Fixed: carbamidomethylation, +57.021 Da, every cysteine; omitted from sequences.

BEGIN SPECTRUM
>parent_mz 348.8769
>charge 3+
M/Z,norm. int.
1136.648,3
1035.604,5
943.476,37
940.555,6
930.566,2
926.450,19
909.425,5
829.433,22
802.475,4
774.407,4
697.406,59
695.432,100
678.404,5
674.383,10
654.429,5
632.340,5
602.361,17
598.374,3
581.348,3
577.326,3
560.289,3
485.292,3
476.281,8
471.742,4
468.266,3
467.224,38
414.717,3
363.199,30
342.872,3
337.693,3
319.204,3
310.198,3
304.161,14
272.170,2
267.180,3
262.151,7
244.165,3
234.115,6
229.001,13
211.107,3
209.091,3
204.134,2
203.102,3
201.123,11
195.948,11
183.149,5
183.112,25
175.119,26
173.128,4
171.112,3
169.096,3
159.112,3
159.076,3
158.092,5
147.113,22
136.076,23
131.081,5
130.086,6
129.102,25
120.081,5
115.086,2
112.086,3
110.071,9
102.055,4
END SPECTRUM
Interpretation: NKKPTITSR - high
Molecular formula: C44H81N15O14
Theoretical neutral mass: 1043.6087 Da
Precursor error: +0.1 ppm
Explained intensity: 15%
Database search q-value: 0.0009
Cleavage: one end was not made by the enzyme
Order taken from the database: none
Interpreted peaks:
mz,ion
175.119,y1
262.151,y2
363.199,y3
476.281,y4
577.326,y5
674.383,y6
337.693,y6^2
802.475,y7
930.566,y8
158.092,y1-17
342.872,prec-18^3
112.086,Imm-R-17

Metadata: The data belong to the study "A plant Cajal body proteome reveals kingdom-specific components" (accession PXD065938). The sample was obtained from Nicotiana benthamiana. Experimental condition: material: leaf nuclear fractions and isolated Cajal bodies; extract: fluorescence-activated sorted nuclei and particles, crosslink reversed; method: label-free, Orbitrap Exploris 480, top20 HCD; pooled peak list. The protease used was trypsin. Fragment m/z values are singly charged equivalents where a charge could be assigned, and as recorded otherwise.